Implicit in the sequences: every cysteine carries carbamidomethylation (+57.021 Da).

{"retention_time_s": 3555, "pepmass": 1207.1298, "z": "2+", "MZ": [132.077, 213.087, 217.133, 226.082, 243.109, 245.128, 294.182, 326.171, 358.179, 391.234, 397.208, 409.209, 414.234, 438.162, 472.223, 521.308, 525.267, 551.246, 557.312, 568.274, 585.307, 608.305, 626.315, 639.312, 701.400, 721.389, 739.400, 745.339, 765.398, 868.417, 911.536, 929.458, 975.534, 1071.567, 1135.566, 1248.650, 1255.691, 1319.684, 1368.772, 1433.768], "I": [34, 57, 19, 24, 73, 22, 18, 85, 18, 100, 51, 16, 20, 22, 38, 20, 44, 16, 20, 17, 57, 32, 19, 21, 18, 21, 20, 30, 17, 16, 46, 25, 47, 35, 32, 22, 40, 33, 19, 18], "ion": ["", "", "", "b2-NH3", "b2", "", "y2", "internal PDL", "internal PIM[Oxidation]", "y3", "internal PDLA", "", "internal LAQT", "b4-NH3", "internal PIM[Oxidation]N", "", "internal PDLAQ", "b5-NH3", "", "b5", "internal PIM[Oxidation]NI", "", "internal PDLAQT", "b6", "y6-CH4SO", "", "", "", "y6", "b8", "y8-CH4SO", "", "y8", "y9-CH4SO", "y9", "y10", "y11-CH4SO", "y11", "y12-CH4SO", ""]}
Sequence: NQPDLAQTLIALCPIM[Oxidation]NIPFK (99%)
Mods: oxidation on M16; Theoretical neutral mass: 2412.2545 Da; Backbone bonds with an ion: 11 of 20; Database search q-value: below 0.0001; Protein match: 3-phosphoshikimate 1-carboxyvinyltransferase (aroA, A0A2G8IBA8); Protein's organism: Prevotella intermedia; Order taken from the database: N1-Q2, P3-L5, Q7-T8, P14-I15, M16-I18, F20-K21

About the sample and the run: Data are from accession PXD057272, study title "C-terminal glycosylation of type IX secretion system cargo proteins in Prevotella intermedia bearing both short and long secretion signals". Sample organism: Prevotella intermedia ATCC 25611 = DSM 20706. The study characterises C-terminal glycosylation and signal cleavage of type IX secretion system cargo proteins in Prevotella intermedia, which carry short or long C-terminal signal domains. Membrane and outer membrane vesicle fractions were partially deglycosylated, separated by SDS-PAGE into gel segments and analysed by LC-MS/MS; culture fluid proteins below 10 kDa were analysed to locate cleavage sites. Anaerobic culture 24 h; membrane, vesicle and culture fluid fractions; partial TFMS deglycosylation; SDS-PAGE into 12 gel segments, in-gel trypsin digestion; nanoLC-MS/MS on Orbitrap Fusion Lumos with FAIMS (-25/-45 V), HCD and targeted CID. Recorded for this sample: strain: ATCC 25611; medium: brain-heart infusion and tryptic soy broth with hemin, vitamin K and cysteine; time: 24 h growth. Cleaved with trypsin. Mass spectrometer used: Orbitrap Fusion Lumos.